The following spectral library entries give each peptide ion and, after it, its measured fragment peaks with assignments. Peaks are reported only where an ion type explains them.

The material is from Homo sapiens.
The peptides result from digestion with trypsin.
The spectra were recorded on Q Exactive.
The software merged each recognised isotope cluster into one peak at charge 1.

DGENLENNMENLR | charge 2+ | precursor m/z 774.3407
102.055	172	immonium E
145.060	77	a2
173.055	159	b2
175.118	197	y1
187.071	64	GE internal
200.138	108	NL-CO internal
226.081	72	EN-H2O internal
228.134	82	NL internal
244.091	93	EN internal
274.101	34	a3
284.086	97	b3-H2O
288.202	86	y2
301.113	53	GEN internal
302.097	223	b3
357.173	34	ENL internal
398.130	43	b4-H2O
399.111	70	b4-NH3
402.244	180	y3
416.138	145	b4
501.231	34	a5
529.221	91	b5
531.286	205	y4
662.327	186	y5
759.346	32	y6-NH3
776.368	281	y6
873.388	83	y7-NH3
890.410	803	y7
1001.433	228	y8-H2O
1019.451	999	y8
1132.535	302	y9
1229.550	30	y10-NH3
1246.578	88	y10
Estimated probability: 99%

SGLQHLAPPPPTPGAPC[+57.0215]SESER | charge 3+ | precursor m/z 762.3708
110.071	73	immonium H
127.086	13	PG-CO internal
155.081	142	PG internal
171.112	14	GL internal
175.119	17	y1
195.112	36	PP internal
226.118	97	PGA internal
296.159	56	PPT internal
391.193	18	y3
393.210	16	PPPT internal
468.195	16	y8 2+
490.264	121	PPPPT internal
495.266	41	a5
505.250	15	b5-H2O
523.263	56	b5
607.267	46	y5
608.350	49	a6
636.345	103	b6
679.387	18	a7
707.382	580	b7
767.301	14	y6
786.424	77	b8-H2O
804.435	686	b8
864.348	693	y7
901.486	465	b9
935.384	37	y8
992.403	179	y9
998.538	123	b10
1072.428	14	y10-NH3
1089.460	999	y10
1190.504	70	y11
1366.591	32	y13-H2O
1384.600	179	y13
1463.655	61	y14-H2O
1560.709	66	y15-H2O
1578.715	71	y15
Estimated probability: 99%